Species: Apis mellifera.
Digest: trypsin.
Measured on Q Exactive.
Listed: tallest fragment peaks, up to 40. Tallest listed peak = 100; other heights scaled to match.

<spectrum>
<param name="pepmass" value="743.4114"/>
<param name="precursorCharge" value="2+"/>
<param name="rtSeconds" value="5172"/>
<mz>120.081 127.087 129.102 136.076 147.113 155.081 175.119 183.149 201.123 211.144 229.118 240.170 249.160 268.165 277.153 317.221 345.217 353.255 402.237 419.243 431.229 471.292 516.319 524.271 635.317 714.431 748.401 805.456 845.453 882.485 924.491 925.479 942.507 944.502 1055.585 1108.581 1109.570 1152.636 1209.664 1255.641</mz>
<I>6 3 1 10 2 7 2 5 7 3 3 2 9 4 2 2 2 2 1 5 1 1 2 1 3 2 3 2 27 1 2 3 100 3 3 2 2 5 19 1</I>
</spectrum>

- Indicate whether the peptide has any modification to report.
  No reportable modification.

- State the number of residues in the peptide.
  Length: 13 residues.

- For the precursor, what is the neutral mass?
  Multiplying (m/z − 1.00728) by 2 gives a neutral mass of 1484.808 Da.

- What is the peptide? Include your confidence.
  YLGPLPPLTDIMR (99%)

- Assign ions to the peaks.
  m/z 127.087: int. GP-CO
m/z 136.076: immonium Y
m/z 155.081: int. GP
m/z 175.119: y1
m/z 183.149: int. PL-CO
m/z 201.123: int. DI-CO
m/z 211.144: int. PL
m/z 229.118: int. DI
m/z 249.160: a2
m/z 268.165: int. LGP
m/z 277.153: b2
m/z 419.243: y3
m/z 431.229: b4
m/z 524.271: int. PPLTD
m/z 635.317: y5
m/z 748.401: y6
m/z 845.453: y7
m/z 924.491: y8-H2O
m/z 925.479: y8-NH3
m/z 942.507: y8
m/z 1055.585: y9
m/z 1152.636: y10
m/z 1209.664: y11

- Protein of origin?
  UDP-glucuronosyltransferase 2C1 (725997, A0A7M7IG02), residues 231 to 243.

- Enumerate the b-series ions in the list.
  b2 and b4.